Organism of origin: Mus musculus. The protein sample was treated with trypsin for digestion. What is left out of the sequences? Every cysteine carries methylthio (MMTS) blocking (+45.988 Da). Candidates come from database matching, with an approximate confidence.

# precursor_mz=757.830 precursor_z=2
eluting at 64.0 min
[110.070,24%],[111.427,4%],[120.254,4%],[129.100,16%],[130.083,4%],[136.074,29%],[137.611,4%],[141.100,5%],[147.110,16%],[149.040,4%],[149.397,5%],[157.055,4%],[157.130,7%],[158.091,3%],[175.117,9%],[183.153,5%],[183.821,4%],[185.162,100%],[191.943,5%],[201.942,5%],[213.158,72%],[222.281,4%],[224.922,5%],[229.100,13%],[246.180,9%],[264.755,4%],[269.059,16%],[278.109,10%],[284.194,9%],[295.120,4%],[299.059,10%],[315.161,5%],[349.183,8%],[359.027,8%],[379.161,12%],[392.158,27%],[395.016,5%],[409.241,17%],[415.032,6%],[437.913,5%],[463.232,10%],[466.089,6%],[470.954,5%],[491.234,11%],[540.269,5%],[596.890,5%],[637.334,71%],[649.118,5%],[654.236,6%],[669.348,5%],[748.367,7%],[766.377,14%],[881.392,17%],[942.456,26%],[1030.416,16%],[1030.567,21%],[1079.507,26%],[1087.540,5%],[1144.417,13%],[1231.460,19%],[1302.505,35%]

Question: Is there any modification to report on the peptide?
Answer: No, none to report.

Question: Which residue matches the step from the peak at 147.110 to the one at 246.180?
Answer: Here the gap is 99.070, a match for valine (V) with its residue mass of 99.068.

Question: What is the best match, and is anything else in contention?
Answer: {"VLASNCDEPMYVK": "99%"}

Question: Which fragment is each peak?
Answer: 129.100 (y1-H2O) | 130.083 (y1-NH3) | 136.074 (imm Y) | 147.110 (y1) | 185.162 (a2) | 213.158 (b2) | 229.100 (internal PM) | 246.180 (y2) | 284.194 (b3) | 392.158 (internal PMY) | 409.241 (y3) | 637.334 (y5) | 748.367 (y6-H2O) | 766.377 (y6) | 881.392 (y7) | 1231.460 (y10) | 1302.505 (y11)

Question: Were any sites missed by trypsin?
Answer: It has none.

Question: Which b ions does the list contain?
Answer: b2 and b3.

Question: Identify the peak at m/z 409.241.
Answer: The ion y3 gives the peak at m/z 409.241; it corresponds to the last 3 residues (YVK), charge 1+.